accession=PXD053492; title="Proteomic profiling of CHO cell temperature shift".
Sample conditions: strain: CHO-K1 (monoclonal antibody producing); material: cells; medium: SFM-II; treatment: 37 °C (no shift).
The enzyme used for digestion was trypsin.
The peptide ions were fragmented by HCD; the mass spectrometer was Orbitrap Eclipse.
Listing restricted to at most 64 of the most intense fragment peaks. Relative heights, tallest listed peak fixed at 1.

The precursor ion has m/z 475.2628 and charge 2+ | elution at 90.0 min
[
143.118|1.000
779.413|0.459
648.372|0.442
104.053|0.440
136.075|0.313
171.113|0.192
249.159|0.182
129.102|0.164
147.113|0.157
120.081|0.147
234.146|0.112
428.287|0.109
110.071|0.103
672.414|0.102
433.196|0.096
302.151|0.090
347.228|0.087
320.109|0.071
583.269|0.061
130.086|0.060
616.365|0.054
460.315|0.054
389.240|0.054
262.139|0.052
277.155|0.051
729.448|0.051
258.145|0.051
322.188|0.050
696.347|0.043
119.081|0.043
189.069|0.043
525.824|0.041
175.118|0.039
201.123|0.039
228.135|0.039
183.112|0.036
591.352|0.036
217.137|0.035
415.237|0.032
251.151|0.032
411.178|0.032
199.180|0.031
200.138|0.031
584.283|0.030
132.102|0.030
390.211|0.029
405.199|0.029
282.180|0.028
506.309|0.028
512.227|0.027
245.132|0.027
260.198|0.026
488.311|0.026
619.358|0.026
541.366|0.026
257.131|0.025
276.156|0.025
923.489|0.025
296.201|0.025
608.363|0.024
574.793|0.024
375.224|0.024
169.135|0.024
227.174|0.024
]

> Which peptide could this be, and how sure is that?
GIMGMLLSK (99%)

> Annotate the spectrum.
143.118 [a2], 779.413 [y7], 648.372 [y6], 104.053 [imm. M], 171.113 [b2], 129.102 [y1-H2O], 147.113 [y1], 234.146 [y2], 433.196 [IMGM internal], 302.151 [b3], 347.228 [y3], 320.109 [MGM internal], 130.086 [y1-NH3], 460.315 [y4], 189.069 [MG internal], 201.123 [LS internal], 183.112 [LS-H2O internal], 591.352 [y5], 217.137 [IM-CO internal], 415.237 [GMLL internal], 199.180 [LL-CO internal], 390.211 [y7++], 245.132 [IM internal], 227.174 [LL internal]
Looks chimeric with: TC(+57.02)LHAILNILEK [z=3] - 276.156 [y2], 389.240 [y3], 512.227 [b4], 616.365 [y5], 696.347 [b6], 729.448 [y6]